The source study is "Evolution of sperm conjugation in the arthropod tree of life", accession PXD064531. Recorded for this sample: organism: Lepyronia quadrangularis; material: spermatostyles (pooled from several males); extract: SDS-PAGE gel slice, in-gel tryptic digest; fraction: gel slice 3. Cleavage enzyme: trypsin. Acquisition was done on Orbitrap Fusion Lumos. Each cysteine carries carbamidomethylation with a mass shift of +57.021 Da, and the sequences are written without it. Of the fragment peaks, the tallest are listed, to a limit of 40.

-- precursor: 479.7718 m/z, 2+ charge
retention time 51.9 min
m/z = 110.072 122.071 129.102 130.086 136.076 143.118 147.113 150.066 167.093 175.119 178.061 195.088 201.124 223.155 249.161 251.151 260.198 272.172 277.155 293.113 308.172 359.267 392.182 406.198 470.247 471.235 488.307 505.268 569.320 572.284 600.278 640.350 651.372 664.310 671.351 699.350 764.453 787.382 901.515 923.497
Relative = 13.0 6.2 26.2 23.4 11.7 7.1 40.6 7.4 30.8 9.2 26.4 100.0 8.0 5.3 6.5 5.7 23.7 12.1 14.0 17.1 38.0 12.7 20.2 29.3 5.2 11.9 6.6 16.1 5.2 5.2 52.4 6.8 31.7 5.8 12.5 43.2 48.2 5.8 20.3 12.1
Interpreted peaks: 195.088 is b2, 600.278 is b5, 764.453 is y6, 699.350 is b6, 147.113 is y1, 308.172 is b3, 651.372 is y5, 167.093 is a2, 406.198 is int IYE, 129.102 is y1-H2O, 260.198 is y2, 130.086 is y1-NH3, 901.515 is y7, 392.182 is int YEV, 293.113 is int YE, 505.268 is int IYEV, 277.155 is int IY, 110.072 is immonium H, 359.267 is y3, 671.351 is a6, 471.235 is b4, 136.076 is immonium Y, 488.307 is y4, 249.161 is int IY-CO, 251.151 is int HI, 223.155 is int HI-CO, 572.284 is a5
Proposed peptides:
1. GHIYEVLK [secure, 99%]
PTMs: none
Elemental formula: C45H71N11O12
Calculated monoisotopic mass: 957.5284 Da
Share of listed intensity explained: 85%
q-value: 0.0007
Order taken from the database: none